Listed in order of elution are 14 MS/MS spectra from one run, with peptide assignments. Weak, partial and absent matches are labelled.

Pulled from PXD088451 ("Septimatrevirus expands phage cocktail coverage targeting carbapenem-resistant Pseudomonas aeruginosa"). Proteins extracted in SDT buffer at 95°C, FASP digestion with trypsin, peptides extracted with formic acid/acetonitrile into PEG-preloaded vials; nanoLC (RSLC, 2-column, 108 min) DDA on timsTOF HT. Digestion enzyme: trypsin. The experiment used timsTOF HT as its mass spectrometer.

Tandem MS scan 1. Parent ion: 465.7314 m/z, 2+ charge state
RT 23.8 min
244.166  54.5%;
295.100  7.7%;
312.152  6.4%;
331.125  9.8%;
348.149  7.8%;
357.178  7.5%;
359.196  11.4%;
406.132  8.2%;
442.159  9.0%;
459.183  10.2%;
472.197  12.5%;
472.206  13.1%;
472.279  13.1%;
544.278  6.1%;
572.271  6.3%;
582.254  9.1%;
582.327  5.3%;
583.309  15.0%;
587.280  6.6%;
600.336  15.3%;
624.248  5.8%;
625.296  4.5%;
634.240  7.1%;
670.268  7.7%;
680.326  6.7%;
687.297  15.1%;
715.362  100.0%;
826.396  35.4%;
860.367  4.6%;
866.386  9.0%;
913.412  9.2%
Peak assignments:
  244.17 y2
  331.13 b3
  357.18 internal DQI
  359.20 y3
  442.16 b4-NH3
  459.18 b4
  472.21 internal DQID
  472.28 y4
  572.27 b5
  582.33 y5-H2O
  583.31 y5-NH3
  600.34 y5
  670.27 b6-NH3
  687.30 b6
  715.36 y6
  826.40 y7-NH3
Plausible peptides:
1. SQDQIDPK (confidence 0.99)
Molecular formula: C38H63N11O16; Theoretical neutral mass: 929.4454 Da; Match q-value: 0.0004; Protein: Capsid and scaffold protein (A0A6M4B771); Specificity: one end was not made by the enzyme

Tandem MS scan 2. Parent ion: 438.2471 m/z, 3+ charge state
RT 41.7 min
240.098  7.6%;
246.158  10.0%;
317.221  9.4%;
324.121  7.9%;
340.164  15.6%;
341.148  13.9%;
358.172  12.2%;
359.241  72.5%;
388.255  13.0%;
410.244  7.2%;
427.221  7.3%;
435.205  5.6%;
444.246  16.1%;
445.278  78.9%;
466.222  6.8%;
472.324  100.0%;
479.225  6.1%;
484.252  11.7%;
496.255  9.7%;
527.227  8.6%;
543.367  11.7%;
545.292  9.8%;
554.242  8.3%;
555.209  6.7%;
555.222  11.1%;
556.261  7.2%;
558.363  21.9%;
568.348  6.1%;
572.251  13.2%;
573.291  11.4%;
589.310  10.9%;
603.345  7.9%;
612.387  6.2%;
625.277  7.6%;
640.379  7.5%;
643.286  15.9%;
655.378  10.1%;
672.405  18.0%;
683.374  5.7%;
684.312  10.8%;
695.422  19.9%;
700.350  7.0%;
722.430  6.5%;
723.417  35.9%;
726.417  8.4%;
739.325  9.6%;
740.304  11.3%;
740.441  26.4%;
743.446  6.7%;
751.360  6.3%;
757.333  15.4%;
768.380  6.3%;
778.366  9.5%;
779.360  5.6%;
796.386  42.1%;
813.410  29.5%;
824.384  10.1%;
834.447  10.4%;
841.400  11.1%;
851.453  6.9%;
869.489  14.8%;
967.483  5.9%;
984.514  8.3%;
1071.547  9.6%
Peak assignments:
  246.16 y2
  359.24 y3
  427.22 b4-NH3
  444.25 b4
  472.32 y4
  484.25 y9-NH3++
  543.37 y5
  545.29 a5
  556.26 b5-NH3
  573.29 b5
  612.39 y6
  684.31 b6-NH3
  722.43 y7-H2O
  723.42 y7-NH3
  740.44 y7
  813.41 a8
  824.38 b8-NH3
  841.40 b8
  869.49 y8
  967.48 y9-NH3
  984.51 y9
  1071.55 y10
Plausible peptides:
1. KLSDEQS(-h2o)ALIAR (confidence 0.90)
Molecular formula: C56H97N17O19; Theoretical neutral mass: 1311.7147 Da; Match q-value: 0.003; Protein: Uncharacterized protein (A0A6M4B9T0)

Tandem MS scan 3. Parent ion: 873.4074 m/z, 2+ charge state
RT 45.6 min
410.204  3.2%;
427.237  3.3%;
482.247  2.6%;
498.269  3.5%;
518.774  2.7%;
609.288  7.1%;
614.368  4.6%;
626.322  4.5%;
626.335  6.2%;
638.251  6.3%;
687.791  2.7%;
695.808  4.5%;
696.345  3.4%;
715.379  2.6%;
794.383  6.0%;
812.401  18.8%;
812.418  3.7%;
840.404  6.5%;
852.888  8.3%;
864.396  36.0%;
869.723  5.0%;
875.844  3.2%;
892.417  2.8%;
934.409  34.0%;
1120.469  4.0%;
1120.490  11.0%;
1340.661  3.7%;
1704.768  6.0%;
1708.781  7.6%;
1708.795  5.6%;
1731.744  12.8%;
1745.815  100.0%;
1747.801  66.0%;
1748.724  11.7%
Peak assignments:
  410.20 b4-NH3
  427.24 b4
  498.27 b5
  609.29 b6-NH3
  626.32 b6
  638.25 y6
  695.81 y13++
  794.38 b7-H2O
  812.40 b7
  864.40 precursor-H2O++
  892.42 b8-NH3
  934.41 y9
  1120.49 y10
Plausible peptides:
1. QQVAAQWPQAN(deam)GSM(ox)GR (confidence 0.80)

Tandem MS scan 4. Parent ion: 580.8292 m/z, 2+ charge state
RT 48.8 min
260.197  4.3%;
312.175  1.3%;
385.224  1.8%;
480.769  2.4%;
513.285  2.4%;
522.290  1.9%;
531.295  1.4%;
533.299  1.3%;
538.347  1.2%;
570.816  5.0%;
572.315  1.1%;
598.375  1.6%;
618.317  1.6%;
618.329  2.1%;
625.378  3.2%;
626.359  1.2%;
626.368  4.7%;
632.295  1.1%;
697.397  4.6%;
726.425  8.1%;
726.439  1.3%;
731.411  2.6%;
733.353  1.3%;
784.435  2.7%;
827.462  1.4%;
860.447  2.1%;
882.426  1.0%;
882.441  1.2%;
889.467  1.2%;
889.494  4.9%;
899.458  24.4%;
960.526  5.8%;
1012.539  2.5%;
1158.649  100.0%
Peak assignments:
  260.20 y2
  385.22 b3
  513.29 b4
  533.30 y5
  570.82 precursor-H2O++
  626.36 b5
  697.40 b6
  784.44 b7
  882.43 b8-NH3
  889.47 y8
  899.46 b8
  1012.54 b9
  1158.65 precursor
Plausible peptides:
1. RLDQLASDLK picked at isotope +2 (confidence 0.99)
Molecular formula: C49H87N15O17; Theoretical neutral mass: 1157.6404 Da; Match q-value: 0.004

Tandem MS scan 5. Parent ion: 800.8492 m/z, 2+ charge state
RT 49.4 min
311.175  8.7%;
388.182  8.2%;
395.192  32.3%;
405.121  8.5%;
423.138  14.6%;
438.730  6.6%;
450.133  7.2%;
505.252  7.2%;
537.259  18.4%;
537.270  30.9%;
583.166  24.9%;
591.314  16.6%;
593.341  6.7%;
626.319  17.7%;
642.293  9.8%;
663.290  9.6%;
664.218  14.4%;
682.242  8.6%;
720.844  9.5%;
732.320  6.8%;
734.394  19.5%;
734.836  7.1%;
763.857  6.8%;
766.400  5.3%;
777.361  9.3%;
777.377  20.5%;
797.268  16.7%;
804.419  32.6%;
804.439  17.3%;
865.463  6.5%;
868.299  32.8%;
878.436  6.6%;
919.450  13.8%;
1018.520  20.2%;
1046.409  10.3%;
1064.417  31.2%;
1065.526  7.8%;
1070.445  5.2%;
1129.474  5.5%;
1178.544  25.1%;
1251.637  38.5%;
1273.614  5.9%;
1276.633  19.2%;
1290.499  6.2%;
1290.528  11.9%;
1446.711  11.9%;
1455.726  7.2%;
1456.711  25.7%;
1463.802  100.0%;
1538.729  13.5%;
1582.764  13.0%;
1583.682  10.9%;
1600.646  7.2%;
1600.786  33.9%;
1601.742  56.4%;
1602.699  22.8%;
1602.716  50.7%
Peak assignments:
  311.18 b4
  395.19 internal PAPE
  405.12 y4-H2O
  423.14 y4
  450.13 internal C(cam)SDS
  537.27 b6
  583.17 y5
  591.31 internal PAPEPV
  642.29 internal PVADVC(cam)
  664.22 y6-H2O
  682.24 y6
  797.27 y7
  804.42 b9
  868.30 y8
  919.45 b10
  1018.52 b11
  1046.41 y10-H2O
  1064.42 y10
  1178.54 b12
  1290.53 y12
Plausible peptides:
1. AAPAPEPVADVC(cam)SDSD (confidence 0.90)
Molecular formula: C65H101N17O28S; Theoretical neutral mass: 1599.6723 Da; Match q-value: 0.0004; Specificity: one end was not made by the enzyme

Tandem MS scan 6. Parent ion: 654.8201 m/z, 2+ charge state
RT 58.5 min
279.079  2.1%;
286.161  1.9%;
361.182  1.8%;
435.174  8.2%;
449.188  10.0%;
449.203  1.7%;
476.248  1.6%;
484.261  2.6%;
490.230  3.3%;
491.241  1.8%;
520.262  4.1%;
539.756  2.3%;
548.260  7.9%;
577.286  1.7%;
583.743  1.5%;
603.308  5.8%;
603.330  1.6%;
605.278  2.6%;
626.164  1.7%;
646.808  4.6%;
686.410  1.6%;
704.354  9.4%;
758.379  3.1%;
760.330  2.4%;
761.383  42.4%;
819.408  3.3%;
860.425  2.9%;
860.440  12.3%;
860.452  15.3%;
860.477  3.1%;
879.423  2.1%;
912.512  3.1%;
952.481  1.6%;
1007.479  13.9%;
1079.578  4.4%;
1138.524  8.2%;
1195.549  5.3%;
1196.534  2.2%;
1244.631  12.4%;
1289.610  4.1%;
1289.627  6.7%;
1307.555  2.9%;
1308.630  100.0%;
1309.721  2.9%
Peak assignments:
  361.18 y3
  435.17 internal GMM(ox)V
  449.19 b4
  484.26 b5-CH4SO
  490.23 y4
  520.26 a5
  548.26 b5
  577.29 a6
  603.31 y5
  605.28 b6
  704.35 y6
  761.38 y7
  819.41 b8
  860.45 y8
  1007.48 y9
  1138.52 y10
  1195.55 y11
  1308.63 precursor
Plausible peptides:
1. LGMM(ox)VGTLEEGR (confidence 0.98)
Molecular formula: C53H93N15O19S2; Theoretical neutral mass: 1307.6214 Da; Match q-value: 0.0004; Protein: Capsid and scaffold protein (A0A6M4B771); Specificity: one end was not made by the enzyme

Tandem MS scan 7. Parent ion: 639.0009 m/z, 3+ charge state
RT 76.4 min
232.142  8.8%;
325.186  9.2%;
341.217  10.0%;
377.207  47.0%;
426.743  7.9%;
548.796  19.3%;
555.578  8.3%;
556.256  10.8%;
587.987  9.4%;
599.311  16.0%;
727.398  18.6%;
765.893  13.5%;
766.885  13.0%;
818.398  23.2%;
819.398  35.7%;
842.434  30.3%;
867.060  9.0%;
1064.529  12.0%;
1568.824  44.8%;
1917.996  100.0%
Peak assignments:
  232.14 y2
  377.21 b6++
  426.74 b7++
  548.80 b9++
  727.40 b12++
  765.89 y13++
  819.40 y7
  842.43 b14++
  1568.82 b13
Plausible peptides:
1. RLDRPDVPFPLFDN(deam)GR (confidence 0.90)
Molecular formula: C86H131N25O25; Theoretical neutral mass: 1913.9748 Da; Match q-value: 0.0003

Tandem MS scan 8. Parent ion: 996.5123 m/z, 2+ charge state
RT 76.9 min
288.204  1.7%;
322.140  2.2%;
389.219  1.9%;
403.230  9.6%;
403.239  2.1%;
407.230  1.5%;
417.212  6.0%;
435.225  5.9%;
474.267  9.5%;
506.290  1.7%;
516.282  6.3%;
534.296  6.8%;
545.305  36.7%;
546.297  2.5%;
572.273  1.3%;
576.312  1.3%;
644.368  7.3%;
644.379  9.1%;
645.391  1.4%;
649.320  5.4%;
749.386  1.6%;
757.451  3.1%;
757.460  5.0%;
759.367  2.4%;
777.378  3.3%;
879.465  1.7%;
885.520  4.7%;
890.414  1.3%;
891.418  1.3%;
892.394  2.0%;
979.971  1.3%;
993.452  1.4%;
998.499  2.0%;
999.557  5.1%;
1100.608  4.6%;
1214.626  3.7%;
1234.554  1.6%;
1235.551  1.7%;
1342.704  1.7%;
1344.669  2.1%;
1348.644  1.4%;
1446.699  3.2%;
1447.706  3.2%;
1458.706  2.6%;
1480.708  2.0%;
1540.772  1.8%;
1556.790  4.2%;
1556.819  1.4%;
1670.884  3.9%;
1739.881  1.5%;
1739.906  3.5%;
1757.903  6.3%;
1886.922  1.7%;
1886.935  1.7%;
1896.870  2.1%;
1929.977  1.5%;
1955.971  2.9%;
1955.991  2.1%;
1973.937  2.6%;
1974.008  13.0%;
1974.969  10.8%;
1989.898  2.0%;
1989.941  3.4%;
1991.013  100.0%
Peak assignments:
  288.20 y2
  322.14 b3
  403.23 y3
  407.23 a4
  417.21 b4-H2O
  435.23 b4
  474.27 y4
  516.28 b5-H2O
  534.30 b5
  545.31 y5
  644.37 y6
  649.32 b6
  749.39 a7
  757.46 y7
  759.37 b7-H2O
  777.38 b7
  879.47 y16++
  885.52 y8
  892.39 b8
  993.45 b9
  999.56 y9
  1100.61 y10
  1235.55 b11
  1348.64 b12
  1447.71 b13
  1458.71 y13
  1540.77 y14-NH3
  1670.88 y15
  1739.88 y16-H2O
  1757.90 y16
Plausible peptides:
1. SFSIVDQN(deam)TNQLVAADLR (confidence 0.99)
Molecular formula: C85H138N24O31; Theoretical neutral mass: 1990.9960 Da; Protein: Uncharacterized protein (A0A6M4B796)

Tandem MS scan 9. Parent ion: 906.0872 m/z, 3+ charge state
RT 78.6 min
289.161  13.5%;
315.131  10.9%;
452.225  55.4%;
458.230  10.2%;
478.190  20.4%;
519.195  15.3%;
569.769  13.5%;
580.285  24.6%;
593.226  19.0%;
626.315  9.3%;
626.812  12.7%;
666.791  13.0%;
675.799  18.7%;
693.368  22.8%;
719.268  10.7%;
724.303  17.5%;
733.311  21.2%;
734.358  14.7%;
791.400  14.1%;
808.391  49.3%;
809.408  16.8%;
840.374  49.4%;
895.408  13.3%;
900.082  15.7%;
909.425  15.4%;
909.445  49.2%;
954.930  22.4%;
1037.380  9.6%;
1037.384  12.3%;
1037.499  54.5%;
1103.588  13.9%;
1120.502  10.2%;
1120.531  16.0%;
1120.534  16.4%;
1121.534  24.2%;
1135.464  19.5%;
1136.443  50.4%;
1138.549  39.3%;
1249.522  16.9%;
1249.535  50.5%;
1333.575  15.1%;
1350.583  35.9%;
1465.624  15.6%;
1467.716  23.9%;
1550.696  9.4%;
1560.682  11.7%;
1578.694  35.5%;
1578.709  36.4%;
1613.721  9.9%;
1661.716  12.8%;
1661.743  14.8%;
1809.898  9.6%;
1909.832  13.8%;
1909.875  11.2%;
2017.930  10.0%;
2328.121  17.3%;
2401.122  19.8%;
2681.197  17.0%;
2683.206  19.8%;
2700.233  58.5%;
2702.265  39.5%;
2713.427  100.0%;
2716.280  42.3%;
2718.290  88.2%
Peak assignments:
  289.16 y2
  315.13 b4
  452.23 y3
  478.19 b5
  569.77 y9++
  580.29 y4
  593.23 b6
  626.32 y10++
  626.81 y10++ M+1
  693.37 y5
  719.27 b8-H2O
  734.36 y12++
  808.39 y6
  900.08 precursor-H2O+++
  909.45 y7
  1037.38 b11
  1037.50 y8
  1120.53 y9-H2O
  1121.53 y9-NH3
  1136.44 b12
  1138.55 y9
  1249.54 b13
  1333.58 b14-NH3
  1350.58 b14
  1465.62 b15
  1467.72 y12
  1550.70 a16
  1560.68 b16-H2O
  1578.69 b16
  1661.72 b17-H2O
Plausible peptides:
1. N(deam)GAAYDGSGDQVLTDITQTDLQYNR (confidence 0.98)
Molecular formula: C113H174N32O46; Theoretical neutral mass: 2715.2260 Da; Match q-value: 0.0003

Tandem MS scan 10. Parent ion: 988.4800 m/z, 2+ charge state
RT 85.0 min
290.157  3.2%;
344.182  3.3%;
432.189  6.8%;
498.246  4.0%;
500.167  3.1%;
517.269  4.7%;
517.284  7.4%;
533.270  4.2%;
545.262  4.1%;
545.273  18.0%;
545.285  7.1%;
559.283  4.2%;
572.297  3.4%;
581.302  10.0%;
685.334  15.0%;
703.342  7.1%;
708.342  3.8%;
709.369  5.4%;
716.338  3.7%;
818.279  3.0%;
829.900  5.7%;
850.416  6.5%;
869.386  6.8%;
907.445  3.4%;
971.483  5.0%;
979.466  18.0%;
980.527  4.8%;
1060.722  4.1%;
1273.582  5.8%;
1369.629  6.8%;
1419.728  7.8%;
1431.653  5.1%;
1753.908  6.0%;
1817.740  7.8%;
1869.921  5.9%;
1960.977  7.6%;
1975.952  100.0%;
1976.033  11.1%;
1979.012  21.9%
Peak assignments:
  290.16 a2
  432.19 b3
  545.27 b4
  581.30 y5
  685.33 b6-H2O
  703.34 b6
  709.37 y6
  716.34 y13++
  829.90 y15++
  850.42 b7
  869.39 y7
  907.45 b8
  979.47 precursor-H2O++
  1273.58 y11
  1431.65 y13
Plausible peptides:
1. (cam)-M(ox)INISAFGSIC(cam)QFTASR (confidence 0.75)

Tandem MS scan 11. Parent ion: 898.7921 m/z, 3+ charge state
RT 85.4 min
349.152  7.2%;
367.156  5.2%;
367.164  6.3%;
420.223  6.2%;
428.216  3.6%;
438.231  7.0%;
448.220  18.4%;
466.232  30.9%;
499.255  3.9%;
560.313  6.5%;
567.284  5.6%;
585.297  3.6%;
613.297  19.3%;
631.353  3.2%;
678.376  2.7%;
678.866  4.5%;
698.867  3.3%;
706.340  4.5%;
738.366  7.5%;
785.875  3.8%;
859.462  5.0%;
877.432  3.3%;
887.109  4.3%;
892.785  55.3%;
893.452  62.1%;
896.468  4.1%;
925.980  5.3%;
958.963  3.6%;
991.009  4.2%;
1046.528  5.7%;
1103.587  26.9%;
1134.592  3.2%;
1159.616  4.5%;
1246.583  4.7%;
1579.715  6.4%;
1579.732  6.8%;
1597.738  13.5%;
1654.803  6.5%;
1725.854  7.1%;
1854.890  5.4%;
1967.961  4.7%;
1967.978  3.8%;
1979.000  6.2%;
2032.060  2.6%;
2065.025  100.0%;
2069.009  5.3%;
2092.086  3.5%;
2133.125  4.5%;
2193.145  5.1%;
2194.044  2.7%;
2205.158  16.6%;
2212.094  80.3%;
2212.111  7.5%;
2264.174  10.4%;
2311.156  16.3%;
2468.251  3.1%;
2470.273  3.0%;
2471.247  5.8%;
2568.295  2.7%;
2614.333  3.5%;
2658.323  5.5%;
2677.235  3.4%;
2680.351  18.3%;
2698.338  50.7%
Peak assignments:
  367.16 b4-NH3
  466.23 b5-NH3
  613.30 b6-NH3
  678.38 y13++
  892.79 precursor-H2O+++
  1159.62 y11
  1654.80 b16-H2O
  1725.85 y17
  1854.89 y18
  1967.98 y19
  2065.03 y20
  2212.09 y21
  2311.16 y22
Plausible peptides:
1. QPGTVFPLESN(-nh3)GEPVHDFASLGLTAK (confidence 0.30)
2. Q(-nh3)PGTVFPLESNGEPVHDFASLGLTAK (confidence 0.05)

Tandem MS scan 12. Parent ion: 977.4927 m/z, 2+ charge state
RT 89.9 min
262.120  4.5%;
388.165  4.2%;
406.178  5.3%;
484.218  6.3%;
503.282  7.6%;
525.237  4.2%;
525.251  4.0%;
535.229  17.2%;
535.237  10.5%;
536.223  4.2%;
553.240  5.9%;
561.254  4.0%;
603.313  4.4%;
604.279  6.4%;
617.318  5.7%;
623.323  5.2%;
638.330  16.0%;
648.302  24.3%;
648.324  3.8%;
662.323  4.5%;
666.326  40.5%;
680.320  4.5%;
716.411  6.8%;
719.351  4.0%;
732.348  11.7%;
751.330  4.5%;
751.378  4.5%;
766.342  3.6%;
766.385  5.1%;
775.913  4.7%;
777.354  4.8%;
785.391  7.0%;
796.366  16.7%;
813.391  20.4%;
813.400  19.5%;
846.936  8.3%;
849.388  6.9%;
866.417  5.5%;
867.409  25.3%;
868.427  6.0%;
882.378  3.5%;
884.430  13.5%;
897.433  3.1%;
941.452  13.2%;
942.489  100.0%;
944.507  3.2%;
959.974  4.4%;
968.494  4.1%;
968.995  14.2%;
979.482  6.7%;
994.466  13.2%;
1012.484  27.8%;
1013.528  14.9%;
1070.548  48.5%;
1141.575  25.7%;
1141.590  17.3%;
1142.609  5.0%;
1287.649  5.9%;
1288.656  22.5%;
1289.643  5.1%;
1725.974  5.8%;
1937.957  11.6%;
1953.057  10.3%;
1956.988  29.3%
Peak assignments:
  262.12 b2
  388.17 b4-H2O
  406.18 b4
  503.28 y4
  535.23 b5-H2O
  553.24 b5
  617.32 y5
  638.33 a6
  666.33 b6
  732.35 y6
  766.39 y14-NH3++
  796.37 b7-NH3
  813.39 b7
  846.94 y16++
  866.42 b8-H2O
  867.41 b8-NH3
  884.43 b8
  941.45 b9
  942.49 y8
  968.49 precursor-H2O++
  994.47 b10-H2O
  1012.48 b10
  1013.53 y9
  1070.55 y10
  1141.59 y11
  1288.66 y12
Plausible peptides:
1. NFGSFLFAGAPLDNDQIK (confidence 0.99)
Molecular formula: C90H132N22O27; Theoretical neutral mass: 1952.9632 Da; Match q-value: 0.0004; Protein: Uncharacterized protein (A0A6M4B9K2); Specificity: one end was not made by the enzyme

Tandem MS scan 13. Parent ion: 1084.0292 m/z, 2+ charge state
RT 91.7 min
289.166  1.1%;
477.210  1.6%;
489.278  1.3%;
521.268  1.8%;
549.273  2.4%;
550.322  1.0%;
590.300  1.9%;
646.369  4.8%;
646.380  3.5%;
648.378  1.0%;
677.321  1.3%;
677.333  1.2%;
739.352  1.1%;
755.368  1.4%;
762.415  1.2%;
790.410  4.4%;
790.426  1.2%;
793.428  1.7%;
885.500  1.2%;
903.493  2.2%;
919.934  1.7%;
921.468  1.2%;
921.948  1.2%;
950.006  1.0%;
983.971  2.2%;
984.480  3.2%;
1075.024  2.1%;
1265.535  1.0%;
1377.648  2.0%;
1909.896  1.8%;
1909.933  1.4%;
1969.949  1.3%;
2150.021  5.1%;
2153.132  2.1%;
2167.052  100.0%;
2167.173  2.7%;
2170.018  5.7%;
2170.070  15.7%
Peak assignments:
  289.17 y2
  521.27 a6
  549.27 b6
  646.37 y5
  677.32 b7
  762.42 a8
  790.41 b8
  793.43 y6
  885.50 b9-H2O
  903.49 b9
  919.93 y16++
  983.97 y18++
  984.48 y18++ M+1
  1075.02 precursor-H2O++
  1377.65 y12
  1909.90 y17
  2167.05 precursor
Plausible peptides:
1. SIGAGYQILN(-nh3)GDSDFPFLNR (confidence 0.70)

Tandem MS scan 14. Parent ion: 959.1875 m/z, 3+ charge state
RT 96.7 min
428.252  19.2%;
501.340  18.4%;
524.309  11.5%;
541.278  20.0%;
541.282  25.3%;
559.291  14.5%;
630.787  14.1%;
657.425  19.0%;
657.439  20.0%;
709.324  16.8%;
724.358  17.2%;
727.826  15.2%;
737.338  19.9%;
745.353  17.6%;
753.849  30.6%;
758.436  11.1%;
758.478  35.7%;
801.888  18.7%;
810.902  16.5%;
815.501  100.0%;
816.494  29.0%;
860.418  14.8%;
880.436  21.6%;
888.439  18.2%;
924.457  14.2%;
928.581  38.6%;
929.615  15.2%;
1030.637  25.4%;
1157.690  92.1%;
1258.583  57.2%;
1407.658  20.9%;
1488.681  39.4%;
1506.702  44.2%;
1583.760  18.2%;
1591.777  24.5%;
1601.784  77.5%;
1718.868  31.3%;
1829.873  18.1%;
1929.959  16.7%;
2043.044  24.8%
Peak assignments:
  501.34 y5
  541.28 b5-H2O
  559.29 b5
  657.43 y7
  758.48 y8
  815.50 y9
  928.58 y10
  1157.69 y13
  1258.58 b11
  1488.68 b13-H2O
  1506.70 b13
  1601.78 b14-H2O
  1718.87 b15
  1829.87 b17-NH3
  1929.96 b18-H2O
  2043.04 b19-H2O
Plausible peptides:
1. ATVTWNQNTNQFTLVGATIGTGVLAVAK (confidence 0.90)
Molecular formula: C128H207N35O40; Theoretical neutral mass: 2874.5240 Da; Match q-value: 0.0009; Protein: Uncharacterized protein (A0A6M4B9K2); Specificity: one end was not made by the enzyme